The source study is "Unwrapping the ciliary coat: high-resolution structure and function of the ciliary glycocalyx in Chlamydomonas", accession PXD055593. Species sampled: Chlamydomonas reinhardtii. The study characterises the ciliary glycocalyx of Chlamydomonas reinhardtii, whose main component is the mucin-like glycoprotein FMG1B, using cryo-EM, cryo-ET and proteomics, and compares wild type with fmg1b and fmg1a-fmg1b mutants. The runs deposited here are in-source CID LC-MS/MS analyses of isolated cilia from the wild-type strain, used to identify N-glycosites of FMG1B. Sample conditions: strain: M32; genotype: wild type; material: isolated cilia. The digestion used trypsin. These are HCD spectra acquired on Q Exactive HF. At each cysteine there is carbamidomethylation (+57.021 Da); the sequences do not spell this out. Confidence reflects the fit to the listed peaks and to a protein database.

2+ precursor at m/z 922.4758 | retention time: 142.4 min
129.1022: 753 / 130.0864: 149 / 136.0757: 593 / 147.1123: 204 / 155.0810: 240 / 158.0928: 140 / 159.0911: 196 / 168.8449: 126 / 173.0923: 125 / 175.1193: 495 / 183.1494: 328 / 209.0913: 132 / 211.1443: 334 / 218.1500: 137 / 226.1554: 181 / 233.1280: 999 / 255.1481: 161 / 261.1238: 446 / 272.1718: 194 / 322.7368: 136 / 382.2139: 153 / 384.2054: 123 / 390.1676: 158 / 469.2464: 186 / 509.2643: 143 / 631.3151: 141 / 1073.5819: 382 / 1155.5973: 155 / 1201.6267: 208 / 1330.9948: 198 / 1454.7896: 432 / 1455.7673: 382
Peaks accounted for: 136.0757: Y immonium | 155.0810: PG internal | 158.0928: y1-NH3 | 159.0911: W immonium | 175.1193: y1 | 233.1280: a2 | 261.1238: b2 | 390.1676: b3 | 1073.5819: y9 | 1201.6267: y10 | 1454.7896: y13
Call: PYEPGVQSWELIAQAR [85%]
Elemental formula: C84H126N22O25
Calculated monoisotopic mass: 1842.9264 Da
Precursor mass error: +5.7 ppm
Intensity explained: 49%
From protein: Cyclic nucleotide-binding domain-containing protein (CHLRE_07g354650v5, A0A2K3DLJ1)
Organism: Chlamydomonas reinhardtii
Measured neutral mass: 1842.937 Da
Stretches of unproven order: P1-Y2, P4-V6, S8-A15